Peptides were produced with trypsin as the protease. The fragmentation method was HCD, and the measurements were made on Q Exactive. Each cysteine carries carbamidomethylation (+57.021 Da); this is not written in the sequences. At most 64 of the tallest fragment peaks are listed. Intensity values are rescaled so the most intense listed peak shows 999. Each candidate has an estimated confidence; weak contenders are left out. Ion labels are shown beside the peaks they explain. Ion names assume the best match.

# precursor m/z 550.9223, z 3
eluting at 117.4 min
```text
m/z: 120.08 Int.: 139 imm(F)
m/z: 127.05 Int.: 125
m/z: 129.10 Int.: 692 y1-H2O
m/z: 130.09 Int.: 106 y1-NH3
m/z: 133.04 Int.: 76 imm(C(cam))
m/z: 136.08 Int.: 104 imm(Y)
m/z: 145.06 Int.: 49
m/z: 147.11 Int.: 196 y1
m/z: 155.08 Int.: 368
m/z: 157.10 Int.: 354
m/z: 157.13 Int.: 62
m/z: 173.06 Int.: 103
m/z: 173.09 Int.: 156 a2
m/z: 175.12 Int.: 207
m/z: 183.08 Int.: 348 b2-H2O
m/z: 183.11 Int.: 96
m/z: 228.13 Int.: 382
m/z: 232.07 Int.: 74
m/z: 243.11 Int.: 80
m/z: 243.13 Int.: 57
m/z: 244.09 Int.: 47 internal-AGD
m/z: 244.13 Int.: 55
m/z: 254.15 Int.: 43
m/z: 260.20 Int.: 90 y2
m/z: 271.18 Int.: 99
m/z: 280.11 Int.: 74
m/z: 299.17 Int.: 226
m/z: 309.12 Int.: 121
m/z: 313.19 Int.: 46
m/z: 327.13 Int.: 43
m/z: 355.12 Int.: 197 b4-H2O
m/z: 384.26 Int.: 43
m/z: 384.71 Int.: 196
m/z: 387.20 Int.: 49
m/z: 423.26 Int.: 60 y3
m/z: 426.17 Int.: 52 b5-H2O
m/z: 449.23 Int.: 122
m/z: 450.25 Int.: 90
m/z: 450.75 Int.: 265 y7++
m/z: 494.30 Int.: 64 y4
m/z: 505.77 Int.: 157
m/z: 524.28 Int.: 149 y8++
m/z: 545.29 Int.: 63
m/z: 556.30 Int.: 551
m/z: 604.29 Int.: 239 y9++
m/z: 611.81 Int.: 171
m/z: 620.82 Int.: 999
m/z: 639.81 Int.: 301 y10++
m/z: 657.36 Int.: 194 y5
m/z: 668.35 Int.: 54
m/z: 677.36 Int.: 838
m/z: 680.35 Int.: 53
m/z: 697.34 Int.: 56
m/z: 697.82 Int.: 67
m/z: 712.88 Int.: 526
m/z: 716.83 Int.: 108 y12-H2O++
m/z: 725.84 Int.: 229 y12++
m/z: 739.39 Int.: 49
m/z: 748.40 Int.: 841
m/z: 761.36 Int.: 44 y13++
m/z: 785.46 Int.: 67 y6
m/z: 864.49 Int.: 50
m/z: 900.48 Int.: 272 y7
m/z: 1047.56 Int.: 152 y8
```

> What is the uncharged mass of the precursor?
Taking the proton mass 1.00728 off the m/z and then multiplying by 3 gives 1649.745 Da.

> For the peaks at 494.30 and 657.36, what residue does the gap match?
The gap amounts to 163.06; the matching residue is tyrosine (Y) at residue mass 163.06.

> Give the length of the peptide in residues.
14 residues long.

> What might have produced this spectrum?
EAGDACFN(deam)KYAYLK
Probability correct: 99%
Close rivals: none

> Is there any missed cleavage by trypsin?
The number of missed sites is 1: after K9.

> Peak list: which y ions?
y1, y2, y3, y4, y5, y6, y7, y8, y9, y10, y12 and y13.